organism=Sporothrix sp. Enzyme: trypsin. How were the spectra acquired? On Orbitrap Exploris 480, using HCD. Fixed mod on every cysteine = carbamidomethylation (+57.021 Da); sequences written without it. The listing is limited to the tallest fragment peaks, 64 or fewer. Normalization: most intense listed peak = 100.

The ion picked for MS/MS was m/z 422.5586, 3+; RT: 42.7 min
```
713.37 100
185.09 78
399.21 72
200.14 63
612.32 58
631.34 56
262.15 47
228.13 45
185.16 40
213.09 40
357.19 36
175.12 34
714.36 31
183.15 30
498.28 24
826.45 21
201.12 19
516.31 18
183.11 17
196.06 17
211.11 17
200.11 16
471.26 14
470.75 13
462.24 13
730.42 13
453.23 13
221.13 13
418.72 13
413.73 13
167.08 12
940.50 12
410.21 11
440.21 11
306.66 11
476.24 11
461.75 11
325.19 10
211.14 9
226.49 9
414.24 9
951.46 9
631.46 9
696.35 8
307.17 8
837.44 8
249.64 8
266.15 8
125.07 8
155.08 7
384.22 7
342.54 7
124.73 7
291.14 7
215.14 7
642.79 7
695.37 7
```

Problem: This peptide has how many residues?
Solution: It has 11 residues.

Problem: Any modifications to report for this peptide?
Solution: No, none.

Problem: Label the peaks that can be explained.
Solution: y1 +R at 175.12, y2 +S at 262.15, y3 +H at 399.21, y3^2 at 200.11, y4 +V at 498.28, y4^2 at 249.64, y5 +N at 612.32, y5^2 at 306.66, y6 +T at 713.37, y6^2 at 357.19, y7 +L at 826.45, y7^2 at 413.73, y8 +N at 940.50, y8^2 at 470.75, b2 +DP at 213.09, b4 +LN at 440.21, y6-NH3 at 696.35, y8-H2O^2 at 461.75, y8-NH3^2 at 462.24, a2 at 185.09, internal-PL-CO at 183.15, internal-LN-CO at 200.14, internal-PL at 211.14, internal-LN at 228.13, internal-PLN at 325.19

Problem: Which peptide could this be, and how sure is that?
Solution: DPLNLTNVHSR (0.99)

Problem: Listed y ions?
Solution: y1, y2, y3, y4, y5, y6, y7 and y8.

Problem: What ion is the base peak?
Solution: m/z: 713.37 | Ion: y6 | Description: the last 6 residues (TNVHSR), charge 1+

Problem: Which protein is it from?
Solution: Ribosomal eL28/Mak16 domain-containing protein (SEUCBS140593_010083, A0ABP0CZX8, Sporothrix eucalyptigena), residues 36 to 46; number of other genes with the same peptide: 2.